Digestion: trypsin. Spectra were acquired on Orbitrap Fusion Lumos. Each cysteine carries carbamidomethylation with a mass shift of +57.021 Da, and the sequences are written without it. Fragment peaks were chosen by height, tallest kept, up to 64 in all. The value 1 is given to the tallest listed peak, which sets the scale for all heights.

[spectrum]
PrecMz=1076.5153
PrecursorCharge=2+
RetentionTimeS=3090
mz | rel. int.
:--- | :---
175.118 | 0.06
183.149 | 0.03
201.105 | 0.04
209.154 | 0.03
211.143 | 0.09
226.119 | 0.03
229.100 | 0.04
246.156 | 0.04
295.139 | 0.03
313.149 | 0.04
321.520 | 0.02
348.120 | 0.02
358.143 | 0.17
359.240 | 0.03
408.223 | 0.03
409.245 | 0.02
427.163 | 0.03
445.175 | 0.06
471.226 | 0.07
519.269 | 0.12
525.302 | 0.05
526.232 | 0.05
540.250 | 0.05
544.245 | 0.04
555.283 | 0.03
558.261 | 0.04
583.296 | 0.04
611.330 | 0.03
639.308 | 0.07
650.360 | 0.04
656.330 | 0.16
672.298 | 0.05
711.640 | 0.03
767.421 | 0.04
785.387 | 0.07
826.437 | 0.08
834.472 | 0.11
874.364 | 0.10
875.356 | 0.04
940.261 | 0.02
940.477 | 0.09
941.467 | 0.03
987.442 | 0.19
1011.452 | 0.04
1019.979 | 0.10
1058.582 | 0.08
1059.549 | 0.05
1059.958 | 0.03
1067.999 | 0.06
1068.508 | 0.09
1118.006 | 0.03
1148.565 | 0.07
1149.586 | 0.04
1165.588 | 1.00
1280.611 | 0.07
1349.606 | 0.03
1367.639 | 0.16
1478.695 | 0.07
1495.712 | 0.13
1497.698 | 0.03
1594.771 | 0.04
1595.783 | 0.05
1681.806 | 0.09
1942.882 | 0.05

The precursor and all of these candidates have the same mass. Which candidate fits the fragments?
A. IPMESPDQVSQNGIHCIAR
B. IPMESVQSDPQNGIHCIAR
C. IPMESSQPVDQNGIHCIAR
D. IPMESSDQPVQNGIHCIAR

B. b and y ions matched: 14 for A, 20 for B, 13 for C and 13 for D.

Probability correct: 0.99
Peak annotations: 175.118: y_1; 183.149: a_2; 201.105: int(PM-CO); 211.143: b_2; 226.119: int(PQ); 229.100: int(PM); 246.156: y_2; 348.120: int(MES); 358.143: int(PME); 359.240: y_3; 445.175: int(PMES); 471.226: b_4; 519.269: y_4; 540.250: b_5-H2O; 544.245: int(PMESV); 558.261: b_5; 583.296: y_10++; 639.308: b_6-H2O; 656.330: y_5; 672.298: int(PMESVQ); 785.387: b_7; 826.437: y_7; 940.477: y_8; 987.442: b_9; 1011.452: y_18-NH3++; 1019.979: y_18++; 1067.999: prec-NH3++; 1068.508: prec-NH3++ isotope; 1148.565: y_10-NH3; 1165.588: y_10; 1280.611: y_11; 1367.639: y_12; 1478.695: b_14-H2O; 1495.712: y_13; 1594.771: y_14; 1595.783: y_14 isotope; 1681.806: y_15